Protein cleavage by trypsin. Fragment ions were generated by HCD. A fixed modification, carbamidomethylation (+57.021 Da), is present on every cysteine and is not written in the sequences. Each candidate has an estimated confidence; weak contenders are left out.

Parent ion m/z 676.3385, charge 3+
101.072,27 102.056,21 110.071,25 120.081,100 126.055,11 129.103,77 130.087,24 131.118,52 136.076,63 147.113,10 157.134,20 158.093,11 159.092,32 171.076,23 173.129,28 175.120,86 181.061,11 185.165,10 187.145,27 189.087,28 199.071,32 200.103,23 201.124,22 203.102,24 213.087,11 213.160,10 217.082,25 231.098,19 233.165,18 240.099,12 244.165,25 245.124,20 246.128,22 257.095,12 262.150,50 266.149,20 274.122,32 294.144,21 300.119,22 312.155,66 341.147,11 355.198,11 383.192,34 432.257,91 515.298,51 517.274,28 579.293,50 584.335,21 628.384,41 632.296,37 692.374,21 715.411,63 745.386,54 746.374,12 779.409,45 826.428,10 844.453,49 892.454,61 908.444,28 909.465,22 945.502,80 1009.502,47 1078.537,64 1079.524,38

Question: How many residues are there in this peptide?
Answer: The peptide is 19 residues long.

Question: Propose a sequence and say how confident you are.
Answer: ESLAQTSSTITESLM[+15.9949]GISR
Estimated probability: 0.99

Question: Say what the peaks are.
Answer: 101.072 -> imm(Q); 102.056 -> a1; 158.093 -> y1-NH3; 175.120 -> y1; 189.087 -> a2; 199.071 -> b2-H2O; 217.082 -> b2; 245.124 -> y2-NH3; 262.150 -> y2; 312.155 -> b3-H2O; 383.192 -> b4-H2O; 432.257 -> y4; 515.298 -> y5-CH4SO; 579.293 -> y5; 692.374 -> y6; 715.411 -> y7-CH4SO; 779.409 -> y7; 844.453 -> y8-CH4SO; 908.444 -> y8; 945.502 -> y9-CH4SO; 1009.502 -> y9

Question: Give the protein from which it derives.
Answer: Vesicle transport protein SEC20 (BNIP1, Q12981), residues 129 to 147.

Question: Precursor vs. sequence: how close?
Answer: Calculation gives m/z 676.3369, hence an error of +2.4 ppm.